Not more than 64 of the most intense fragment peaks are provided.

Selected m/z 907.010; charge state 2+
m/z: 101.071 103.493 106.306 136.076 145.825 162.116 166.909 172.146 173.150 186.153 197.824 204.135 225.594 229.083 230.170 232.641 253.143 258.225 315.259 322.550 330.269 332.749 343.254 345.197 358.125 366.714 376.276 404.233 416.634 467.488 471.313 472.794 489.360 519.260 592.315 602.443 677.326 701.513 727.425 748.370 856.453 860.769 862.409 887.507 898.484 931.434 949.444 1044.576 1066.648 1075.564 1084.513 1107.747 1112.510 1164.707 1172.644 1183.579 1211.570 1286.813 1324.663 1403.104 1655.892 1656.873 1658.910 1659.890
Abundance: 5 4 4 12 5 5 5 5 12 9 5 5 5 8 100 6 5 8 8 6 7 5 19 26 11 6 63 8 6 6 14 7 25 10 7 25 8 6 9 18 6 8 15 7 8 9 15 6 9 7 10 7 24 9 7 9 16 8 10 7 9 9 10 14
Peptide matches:
1. [TMT6plex]-DSSTGANSYVIIK[TMT6plex] [firm, 99%]
Mods: a TMT 6/10/11-plex tag on the N-terminus and a TMT 6/10/11-plex tag on K13
Theoretical neutral mass: 1812.0035 Da
Explained intensity: 56%
Bonds covered: 10 of 12
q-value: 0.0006
Protein's organism: Canis lupus
Neutral mass: 1812.005 Da
Residues whose order the peaks leave open: T4-G5
Annotated peaks:
| m/z | ion |
|---|---|
| 376.276 | y1 |
| 489.360 | y2 |
| 602.443 | y3 |
| 701.513 | y4 |
| 345.197 | b1 |
| 519.260 | b3 |
| 677.326 | b5 |
| 748.370 | b6 |
| 862.409 | b7 |
| 949.444 | b8 |
| 1112.510 | b9 |
| 1211.570 | b10 |
| 1324.663 | b11 |
| 931.434 | b8-H2O |
| 404.233 | a2 |
| 1084.513 | a9 |
| 1183.579 | a10 |
| 898.484 | p-NH3 2+ |
| 136.076 | immonium Y |
| 230.170 | cleaved tag |

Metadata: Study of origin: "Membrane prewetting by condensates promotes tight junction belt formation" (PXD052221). organism=Canis lupus familiaris. Recorded for this sample: strain: MDCK-II. The enzyme used for digestion was trypsin. These spectra were measured on Orbitrap Fusion Lumos.